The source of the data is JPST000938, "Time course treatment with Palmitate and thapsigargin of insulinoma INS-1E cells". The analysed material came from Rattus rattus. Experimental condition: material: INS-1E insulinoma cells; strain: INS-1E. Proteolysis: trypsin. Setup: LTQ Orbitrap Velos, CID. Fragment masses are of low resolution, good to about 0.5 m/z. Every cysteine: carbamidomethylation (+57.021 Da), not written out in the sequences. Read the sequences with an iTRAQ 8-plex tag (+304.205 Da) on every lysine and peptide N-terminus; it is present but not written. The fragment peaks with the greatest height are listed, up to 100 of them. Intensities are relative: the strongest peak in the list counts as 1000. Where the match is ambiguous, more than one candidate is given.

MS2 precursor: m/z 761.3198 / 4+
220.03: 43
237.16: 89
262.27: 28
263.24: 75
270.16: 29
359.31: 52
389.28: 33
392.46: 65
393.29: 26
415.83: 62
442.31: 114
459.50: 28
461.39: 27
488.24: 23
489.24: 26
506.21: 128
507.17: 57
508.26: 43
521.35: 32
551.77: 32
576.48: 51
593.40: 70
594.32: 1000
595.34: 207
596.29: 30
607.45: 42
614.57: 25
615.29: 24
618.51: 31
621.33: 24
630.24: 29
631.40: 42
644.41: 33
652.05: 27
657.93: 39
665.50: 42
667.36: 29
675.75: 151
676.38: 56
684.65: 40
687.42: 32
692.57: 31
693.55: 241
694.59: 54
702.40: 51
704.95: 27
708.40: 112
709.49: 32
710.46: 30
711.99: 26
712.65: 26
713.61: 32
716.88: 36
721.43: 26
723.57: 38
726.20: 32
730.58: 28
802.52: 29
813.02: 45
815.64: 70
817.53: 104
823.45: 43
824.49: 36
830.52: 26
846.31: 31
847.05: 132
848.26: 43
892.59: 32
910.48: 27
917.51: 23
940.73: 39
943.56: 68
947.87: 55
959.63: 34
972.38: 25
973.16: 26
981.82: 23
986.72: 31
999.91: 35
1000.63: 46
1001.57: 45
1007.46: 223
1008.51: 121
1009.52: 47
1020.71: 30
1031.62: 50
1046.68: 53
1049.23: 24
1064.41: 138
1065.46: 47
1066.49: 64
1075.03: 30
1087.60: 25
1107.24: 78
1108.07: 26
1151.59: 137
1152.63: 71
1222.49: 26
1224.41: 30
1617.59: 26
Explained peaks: 594.32 = b3; 693.55 = b4; 1007.46 = y9; 595.34 = b3 iso1; 675.75 = b11++; 1064.41 = y10; 1151.59 = y11; 847.05 = y16++; 506.21 = y4; 1008.51 = y9 iso1; 708.40 = y6; 1152.63 = y11 iso1; 392.46 = b1; 507.17 = y4 iso1; 694.59 = b4 iso1; 359.31 = y3; 1065.46 = y10 iso1; 823.45 = y7; 709.49 = y6 iso1; 262.27 = y2; 910.48 = y8; 1222.49 = y12; 830.52 = b5; 621.33 = y5; 917.51 = b6
ID: SSDVHSSGSSDAHM(ox)DASGPSDSDM(ox)PSR
Est. probability: 99%
Mass error: -0.5 ppm
Explained intensity: 51%
Bond coverage: 17 of 26
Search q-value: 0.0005
Protein match: U2 snRNP-associated SURP motif-containing protein (U2surp, A0A8I5ZXP5)
Precursor neutral mass: 3041.250 Da